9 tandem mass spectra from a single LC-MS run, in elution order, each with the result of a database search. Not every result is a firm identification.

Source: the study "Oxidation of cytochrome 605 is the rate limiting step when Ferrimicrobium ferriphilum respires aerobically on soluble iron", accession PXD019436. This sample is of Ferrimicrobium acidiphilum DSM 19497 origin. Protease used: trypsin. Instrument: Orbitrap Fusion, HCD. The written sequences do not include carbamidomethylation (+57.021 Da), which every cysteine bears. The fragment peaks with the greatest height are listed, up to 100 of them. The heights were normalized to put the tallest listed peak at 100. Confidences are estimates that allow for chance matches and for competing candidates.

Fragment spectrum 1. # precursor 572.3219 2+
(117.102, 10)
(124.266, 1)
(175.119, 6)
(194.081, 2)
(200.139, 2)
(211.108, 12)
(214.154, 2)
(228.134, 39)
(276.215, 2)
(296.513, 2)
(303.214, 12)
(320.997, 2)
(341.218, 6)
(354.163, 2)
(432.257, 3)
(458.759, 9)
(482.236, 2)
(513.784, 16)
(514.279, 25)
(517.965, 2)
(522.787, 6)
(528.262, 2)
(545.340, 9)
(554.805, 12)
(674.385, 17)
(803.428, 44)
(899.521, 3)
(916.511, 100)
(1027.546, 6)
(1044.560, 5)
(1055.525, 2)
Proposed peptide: VQLEEIEKR [confident]
Peak assignments: 175.119 [y1]; 200.139 [a2]; 211.108 [b2-NH3]; 228.134 [b2]; 303.214 [y2]; 341.218 [b3]; 432.257 [y3]; 458.759 [y7++]; 513.784 [y8-H2O++]; 514.279 [y8-NH3++]; 522.787 [y8++]; 545.340 [y4]; 674.385 [y5]; 803.428 [y6]; 916.511 [y7]; 1027.546 [y8-NH3]; 1044.560 [y8]

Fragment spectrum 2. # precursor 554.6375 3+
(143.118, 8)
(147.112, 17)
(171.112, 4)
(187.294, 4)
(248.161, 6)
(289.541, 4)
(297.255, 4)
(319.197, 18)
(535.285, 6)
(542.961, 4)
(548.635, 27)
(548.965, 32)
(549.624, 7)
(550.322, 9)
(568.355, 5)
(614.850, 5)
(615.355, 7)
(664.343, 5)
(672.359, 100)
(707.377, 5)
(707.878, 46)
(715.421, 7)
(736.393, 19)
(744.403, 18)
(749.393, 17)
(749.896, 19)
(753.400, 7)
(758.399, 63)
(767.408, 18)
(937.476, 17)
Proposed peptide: RQVIAFLRDEDATK [confident]
Peak assignments: 147.112 [y1]; 248.161 [y2]; 319.197 [y3]; 548.635 [p-H2O+++]; 548.965 [p-NH3+++]; 550.322 [b9++]; 568.355 [b5]; 614.850 [b10++]; 615.355 [b10++ iso1]; 672.359 [b11++]; 707.878 [b12++]; 715.421 [b6]; 744.403 [y13-H2O++]; 749.393 [b13-H2O++]; 749.896 [b13-NH3++]; 753.400 [y13++]; 758.399 [b13++]

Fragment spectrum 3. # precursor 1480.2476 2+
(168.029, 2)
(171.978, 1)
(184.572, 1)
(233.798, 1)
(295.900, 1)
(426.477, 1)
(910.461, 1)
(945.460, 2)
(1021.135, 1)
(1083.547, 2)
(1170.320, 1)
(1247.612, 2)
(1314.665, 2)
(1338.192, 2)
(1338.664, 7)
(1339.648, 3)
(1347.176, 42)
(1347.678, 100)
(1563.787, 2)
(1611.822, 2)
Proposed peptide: GGVIM(ox)DVVNAEQAKIAEDAGAVAVM(ox)ALER [tentative]
Peak assignments: 1347.678 [y13]

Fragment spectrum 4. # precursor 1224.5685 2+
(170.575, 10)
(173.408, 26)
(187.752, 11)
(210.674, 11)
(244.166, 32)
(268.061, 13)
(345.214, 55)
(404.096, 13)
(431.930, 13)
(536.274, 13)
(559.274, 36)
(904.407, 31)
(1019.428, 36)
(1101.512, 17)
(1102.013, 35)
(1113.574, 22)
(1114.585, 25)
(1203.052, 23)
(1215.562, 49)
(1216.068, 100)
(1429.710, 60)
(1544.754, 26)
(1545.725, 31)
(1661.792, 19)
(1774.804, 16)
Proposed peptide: VFGQELDDDGNVVREWEDTPK [fairly confident]
Peak assignments: 244.166 [y2]; 345.214 [y3]; 904.407 [b8]; 1019.428 [b9]; 1101.512 [y19++]; 1102.013 [y19++ iso1]; 1215.562 [p-H2O++]; 1216.068 [p-NH3++]; 1429.710 [y12]; 1544.754 [b14]; 1774.804 [y15]

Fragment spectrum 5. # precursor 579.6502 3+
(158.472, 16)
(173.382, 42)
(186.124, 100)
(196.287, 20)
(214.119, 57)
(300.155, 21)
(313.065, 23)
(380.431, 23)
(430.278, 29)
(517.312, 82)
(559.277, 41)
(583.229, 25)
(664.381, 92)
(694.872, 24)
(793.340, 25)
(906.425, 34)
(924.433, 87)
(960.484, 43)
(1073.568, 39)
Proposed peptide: TKVQM(ox)IDQLFSAIAR [fairly confident]
Peak assignments: 430.278 [y4]; 517.312 [y5]; 664.381 [y6]; 960.484 [b8]; 1073.568 [b9]

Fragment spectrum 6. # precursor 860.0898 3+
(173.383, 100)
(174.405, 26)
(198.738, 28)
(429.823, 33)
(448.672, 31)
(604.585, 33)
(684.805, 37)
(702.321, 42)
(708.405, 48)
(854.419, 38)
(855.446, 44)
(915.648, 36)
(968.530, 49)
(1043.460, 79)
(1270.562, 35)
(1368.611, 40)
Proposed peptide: RIDAMDPDEPEVLELM(ox)GLSLYR [fairly confident]
Peak assignments: 684.805 [b12++]; 702.321 [b6]; 708.405 [y6]; 854.419 [p-NH3+++]; 855.446 [y7]; 968.530 [y8]; 1043.460 [b9]; 1368.611 [b12]

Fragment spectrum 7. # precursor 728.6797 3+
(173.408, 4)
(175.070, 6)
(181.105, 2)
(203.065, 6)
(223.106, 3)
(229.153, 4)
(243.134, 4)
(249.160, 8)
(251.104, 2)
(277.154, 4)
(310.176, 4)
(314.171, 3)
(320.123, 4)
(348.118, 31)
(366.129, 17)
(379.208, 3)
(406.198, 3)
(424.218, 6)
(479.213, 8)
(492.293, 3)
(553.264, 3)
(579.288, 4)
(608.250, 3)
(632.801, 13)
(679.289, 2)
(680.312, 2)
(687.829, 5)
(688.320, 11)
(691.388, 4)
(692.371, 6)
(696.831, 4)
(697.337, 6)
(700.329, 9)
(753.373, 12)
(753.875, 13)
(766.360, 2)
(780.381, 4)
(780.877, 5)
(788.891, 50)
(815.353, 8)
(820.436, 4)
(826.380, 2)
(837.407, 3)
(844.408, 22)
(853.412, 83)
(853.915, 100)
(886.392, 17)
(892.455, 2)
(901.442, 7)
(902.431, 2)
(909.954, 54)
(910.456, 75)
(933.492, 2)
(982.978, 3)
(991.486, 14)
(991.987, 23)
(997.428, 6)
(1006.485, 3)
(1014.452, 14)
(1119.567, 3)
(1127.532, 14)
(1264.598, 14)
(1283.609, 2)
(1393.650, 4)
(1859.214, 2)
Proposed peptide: DSYLEALQHLQADFENYK [confident]
Peak assignments: 175.070 [a2]; 203.065 [b2]; 223.106 [int(SY-CO)]; 243.134 [int(LE)]; 249.160 [int(YL-CO)]; 251.104 [int(SY)]; 277.154 [int(YL)]; 310.176 [y2]; 314.171 [int(LEA)]; 348.118 [b3-H2O]; 366.129 [b3]; 379.208 [int(LQH)]; 406.198 [int(YLE)]; 424.218 [y3]; 479.213 [b4]; 492.293 [int(LQHL)]; 553.264 [y4]; 608.250 [b5]; 632.801 [y10++]; 679.289 [b6]; 687.829 [y11-H2O++]; 688.320 [y11-NH3++]; 696.831 [y11++]; 697.337 [y11++ iso1]; 700.329 [y5]; 753.373 [y12++]; 753.875 [y12++ iso1]; 780.381 [y13-NH3++]; 780.877 [y13-NH3++ iso1]; 788.891 [y13++]; 815.353 [y6]; 844.408 [y14-H2O++]; 853.412 [y14++]; 853.915 [y14++ iso1]; 886.392 [y7]; 901.442 [y15-NH3++]; 902.431 [b8-H2O]; 909.954 [y15++]; 910.456 [y15++ iso1]; 982.978 [y16-NH3++]; 991.486 [y16++]; 991.987 [y16++ iso1]; 997.428 [y8-NH3]; 1014.452 [y8]; 1127.532 [y9]; 1264.598 [y10]

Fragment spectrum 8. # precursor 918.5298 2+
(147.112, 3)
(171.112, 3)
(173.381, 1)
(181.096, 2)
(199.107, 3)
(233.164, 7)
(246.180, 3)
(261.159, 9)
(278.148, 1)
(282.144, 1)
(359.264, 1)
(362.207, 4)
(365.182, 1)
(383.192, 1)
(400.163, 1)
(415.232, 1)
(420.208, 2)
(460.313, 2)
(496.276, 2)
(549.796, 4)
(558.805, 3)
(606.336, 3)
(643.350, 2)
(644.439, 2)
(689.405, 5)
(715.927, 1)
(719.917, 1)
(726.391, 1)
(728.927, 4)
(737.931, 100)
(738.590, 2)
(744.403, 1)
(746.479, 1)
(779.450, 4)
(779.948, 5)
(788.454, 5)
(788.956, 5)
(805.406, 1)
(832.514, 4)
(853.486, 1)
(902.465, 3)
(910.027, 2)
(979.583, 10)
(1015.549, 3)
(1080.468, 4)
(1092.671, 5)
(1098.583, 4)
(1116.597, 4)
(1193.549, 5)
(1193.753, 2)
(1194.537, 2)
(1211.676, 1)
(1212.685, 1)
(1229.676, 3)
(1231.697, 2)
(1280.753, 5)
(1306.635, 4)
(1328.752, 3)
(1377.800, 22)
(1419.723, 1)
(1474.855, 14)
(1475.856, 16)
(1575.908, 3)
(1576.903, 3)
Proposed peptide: IFTPPSTIFSTAITLVK [confident]
Peak assignments: 147.112 [y1]; 171.112 [int(TP-CO)]; 181.096 [int(TP-H2O)]; 199.107 [int(TP)]; 233.164 [a2]; 246.180 [y2]; 261.159 [b2]; 282.144 [int(PPS)]; 359.264 [y3]; 362.207 [b3]; 383.192 [int(TPPS)]; 460.313 [y4]; 496.276 [int(PPSTI)]; 643.350 [b6]; 644.439 [y6]; 689.405 [y13++]; 726.391 [b7-H2O]; 728.927 [y14-H2O++]; 737.931 [y14++]; 744.403 [b7]; 779.450 [y15-H2O++]; 779.948 [y15-NH3++]; 788.454 [y15++]; 788.956 [y15++ iso1]; 832.514 [y8]; 853.486 [y16-NH3++]; 910.027 [p-NH3++]; 979.583 [y9]; 1092.671 [y10]; 1280.753 [y12]; 1377.800 [y13]; 1474.855 [y14]; 1475.856 [y14 iso1]; 1575.908 [y15]; 1576.903 [y15 iso1]

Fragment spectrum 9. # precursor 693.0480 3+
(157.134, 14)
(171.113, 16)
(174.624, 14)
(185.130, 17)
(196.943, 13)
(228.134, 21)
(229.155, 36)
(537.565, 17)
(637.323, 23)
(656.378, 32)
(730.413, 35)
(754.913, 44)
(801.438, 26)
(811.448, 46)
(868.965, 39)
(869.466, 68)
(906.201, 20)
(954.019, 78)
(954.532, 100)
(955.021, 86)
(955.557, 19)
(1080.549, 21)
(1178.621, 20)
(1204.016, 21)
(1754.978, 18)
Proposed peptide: AVGLDIIEAASHVAPGQTSLK [fairly confident]
Peak assignments: 171.113 [b2]; 228.134 [b3]; 730.413 [y7]; 754.913 [y15++]; 801.438 [y8]; 811.448 [b8]; 868.965 [y17++]; 869.466 [y17++ iso1]; 954.019 [y19++]; 1178.621 [y12-NH3]